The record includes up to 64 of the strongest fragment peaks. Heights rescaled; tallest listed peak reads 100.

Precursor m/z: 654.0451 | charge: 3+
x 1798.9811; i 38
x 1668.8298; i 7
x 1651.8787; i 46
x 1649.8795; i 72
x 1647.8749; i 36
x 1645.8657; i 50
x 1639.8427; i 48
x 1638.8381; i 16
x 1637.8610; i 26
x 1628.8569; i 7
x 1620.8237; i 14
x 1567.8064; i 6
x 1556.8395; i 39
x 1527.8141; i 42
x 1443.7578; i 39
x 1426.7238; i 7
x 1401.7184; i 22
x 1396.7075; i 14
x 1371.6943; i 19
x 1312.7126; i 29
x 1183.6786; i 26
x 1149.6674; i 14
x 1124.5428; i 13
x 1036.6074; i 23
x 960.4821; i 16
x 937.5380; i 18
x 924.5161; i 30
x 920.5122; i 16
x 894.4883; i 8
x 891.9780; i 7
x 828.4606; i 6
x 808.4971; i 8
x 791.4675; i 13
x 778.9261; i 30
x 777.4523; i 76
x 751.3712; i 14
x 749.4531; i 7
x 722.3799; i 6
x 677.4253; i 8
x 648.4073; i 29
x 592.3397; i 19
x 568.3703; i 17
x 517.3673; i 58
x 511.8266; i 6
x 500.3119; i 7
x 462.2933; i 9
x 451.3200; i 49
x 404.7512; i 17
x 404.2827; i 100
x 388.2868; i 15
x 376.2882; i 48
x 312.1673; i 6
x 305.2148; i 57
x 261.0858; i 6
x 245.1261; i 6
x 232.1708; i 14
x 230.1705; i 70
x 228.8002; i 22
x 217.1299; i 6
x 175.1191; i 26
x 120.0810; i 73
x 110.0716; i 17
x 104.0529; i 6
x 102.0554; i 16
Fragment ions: 102.0554: imm. E, 104.0529: imm. M, 120.0810: imm. F, 305.2148: tag ion, 376.2882: a1, 404.2827: b1, 404.7512: y4++, 451.3200: y1, 517.3673: b2, 592.3397: y7++, 648.4073: b3, 677.4253: y3-NH3, 722.3799: y9++, 749.4531: a4, 777.4523: b4, 778.9261: y10++, 791.4675: y4-NH3, 808.4971: y4, 920.5122: y5-NH3, 924.5161: b5, 937.5380: y5, 1036.6074: y6, 1183.6786: y7, 1312.7126: y8, 1426.7238: y9-NH3, 1443.7578: y9, 1556.8395: y10
Call: [TMTpro]-VLMEFVENSRK[TMTpro] - 99%
Formula: C75[13C]14H148N18[15N]4O24S
Calculated monoisotopic mass: 1959.1109 Da
Precursor mass error: +1.3 ppm
Protein: Choline transporter-like protein 1 (SLC44A1, Q8WWI5)

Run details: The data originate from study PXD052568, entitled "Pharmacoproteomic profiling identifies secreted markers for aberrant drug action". The sample was prepared from Homo sapiens. Recorded for this sample: strain: HepaRG. Protease used: trypsin.